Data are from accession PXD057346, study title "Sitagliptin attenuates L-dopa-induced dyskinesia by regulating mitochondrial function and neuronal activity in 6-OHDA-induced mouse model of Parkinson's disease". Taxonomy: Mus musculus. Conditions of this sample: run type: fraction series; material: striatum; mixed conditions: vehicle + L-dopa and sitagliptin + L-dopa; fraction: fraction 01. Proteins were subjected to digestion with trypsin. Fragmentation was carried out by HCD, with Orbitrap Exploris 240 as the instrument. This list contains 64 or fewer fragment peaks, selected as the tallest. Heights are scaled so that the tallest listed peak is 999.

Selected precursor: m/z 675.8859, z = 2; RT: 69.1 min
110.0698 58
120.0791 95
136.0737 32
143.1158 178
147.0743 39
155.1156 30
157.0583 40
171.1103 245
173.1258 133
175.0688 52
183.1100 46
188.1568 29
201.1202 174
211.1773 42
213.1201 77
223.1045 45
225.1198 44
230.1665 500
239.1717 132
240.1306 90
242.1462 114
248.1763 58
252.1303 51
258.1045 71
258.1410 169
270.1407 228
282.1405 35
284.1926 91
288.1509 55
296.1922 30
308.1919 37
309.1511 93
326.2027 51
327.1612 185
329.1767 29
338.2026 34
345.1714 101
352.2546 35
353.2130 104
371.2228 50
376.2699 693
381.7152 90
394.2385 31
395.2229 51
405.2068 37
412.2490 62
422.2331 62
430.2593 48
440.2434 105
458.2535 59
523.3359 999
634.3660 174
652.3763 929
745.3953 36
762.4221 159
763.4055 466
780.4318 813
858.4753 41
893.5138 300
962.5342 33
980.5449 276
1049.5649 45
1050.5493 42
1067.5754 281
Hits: {"LGISSLQEFK[+229.1629]": 0.99}
Elemental formula: C59[13C]4H104N13[15N]O18; Theoretical neutral mass: 1349.7758 Da; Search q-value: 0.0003; Source protein: Tumor protein D52 (Tpd52, Q62393)
Annotation:
120.0791,imm. F
143.1158,a2
147.0743,int(SS-CO)
157.0583,int(SS-H2O)
171.1103,b2
173.1258,int(IS-CO)
175.0688,int(SS)
183.1100,int(IS-H2O)
201.1202,int(IS)
230.1665,whole tag
240.1306,int(GIS-H2O)
242.1462,int(LQ)
258.1045,int(QE)
258.1410,int(GIS)
270.1407,int(ISS-H2O)
284.1926,b3
288.1509,int(ISS)
329.1767,int(SLQ)
345.1714,int(GISS)
353.2130,b4-H2O
371.2228,b4
376.2699,y1
430.2593,a5
440.2434,b5-H2O
458.2535,b5
523.3359,y2
634.3660,y3-H2O
652.3763,y3
762.4221,y4-H2O
763.4055,y4-NH3
780.4318,y4
893.5138,y5
962.5342,y6-H2O
980.5449,y6
1049.5649,y7-H2O
1050.5493,y7-NH3
1067.5754,y7